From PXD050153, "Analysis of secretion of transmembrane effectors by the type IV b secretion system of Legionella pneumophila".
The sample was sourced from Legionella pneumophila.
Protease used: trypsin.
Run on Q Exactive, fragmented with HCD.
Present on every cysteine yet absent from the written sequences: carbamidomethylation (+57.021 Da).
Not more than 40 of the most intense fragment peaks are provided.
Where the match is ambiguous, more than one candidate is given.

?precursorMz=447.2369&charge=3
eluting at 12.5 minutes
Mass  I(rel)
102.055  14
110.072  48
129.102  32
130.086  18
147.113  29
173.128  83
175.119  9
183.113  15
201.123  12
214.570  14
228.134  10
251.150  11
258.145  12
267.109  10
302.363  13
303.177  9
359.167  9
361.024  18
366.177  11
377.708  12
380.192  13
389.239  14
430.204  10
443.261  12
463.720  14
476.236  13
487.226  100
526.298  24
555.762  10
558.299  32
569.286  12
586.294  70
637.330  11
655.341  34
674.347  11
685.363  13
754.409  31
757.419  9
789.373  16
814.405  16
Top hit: RDSAGVVEHLEK
How sure: secure, 99%
Molecular formula: C56H94N18O20
Matched intensity: 70%
Bonds covered: 8 of 11
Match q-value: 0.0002
Specificity: one end was not made by the enzyme
Residues whose order the peaks leave open: R1-S3, L10-E11
Assignments:
  487.226 b5
  586.294 b6
  110.072 imm H
  655.341 y5
  129.102 y1-H2O
  558.299 a6
  754.409 y6
  147.113 y1
  526.298 y4
  130.086 y1-NH3
  814.405 b8
  389.239 y3
  102.055 imm E
  685.363 b7
  380.192 int EHL
  476.236 b9^2
  377.708 y6^2
  258.145 y2-H2O
  366.177 int VEH
  251.150 int HL
  637.330 y5-H2O
  267.109 int EH
  430.204 b4
  228.134 int AGV
  359.167 b3